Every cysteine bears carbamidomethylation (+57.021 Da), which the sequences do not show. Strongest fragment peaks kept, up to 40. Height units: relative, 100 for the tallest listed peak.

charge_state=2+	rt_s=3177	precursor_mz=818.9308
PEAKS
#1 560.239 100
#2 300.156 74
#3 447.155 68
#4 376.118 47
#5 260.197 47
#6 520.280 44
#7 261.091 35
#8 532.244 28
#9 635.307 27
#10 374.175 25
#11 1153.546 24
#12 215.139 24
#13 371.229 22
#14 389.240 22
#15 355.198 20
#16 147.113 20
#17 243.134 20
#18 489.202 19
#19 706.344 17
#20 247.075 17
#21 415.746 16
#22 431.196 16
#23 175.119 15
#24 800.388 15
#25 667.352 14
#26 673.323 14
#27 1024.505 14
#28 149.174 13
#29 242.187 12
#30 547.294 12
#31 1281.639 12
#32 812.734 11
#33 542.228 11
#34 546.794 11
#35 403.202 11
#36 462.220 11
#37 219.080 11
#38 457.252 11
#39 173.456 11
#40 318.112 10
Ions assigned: 147.113: y1 +K; 667.352: y5; 1024.505: y8 +EID; 1153.546: y9 +E; 1281.639: y10 +K; 243.134: b2 +EI; 215.139: a2
Proposed sequence: EIIKEEIDYSNRK - 90%
Formula: C71H117N19O25
Calculated mass: 1635.8468 Da
Mass error: +0.2 ppm
Matched intensity: 13%
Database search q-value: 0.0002
Species: Fusobacterium nucleatum
Measured neutral mass: 1635.847 Da
Residues the ladder does not order: E1-I2, E6-D8, Y9-R12

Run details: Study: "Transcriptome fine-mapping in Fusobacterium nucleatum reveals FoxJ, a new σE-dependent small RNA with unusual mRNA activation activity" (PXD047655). The sample is from Fusobacterium nucleatum subsp. nucleatum ATCC 23726. The sample: strain: ATCC 23726; material: cells; genome: NZ_CP028109.1. The digesting enzyme was trypsin. Measured on Orbitrap Fusion (HCD).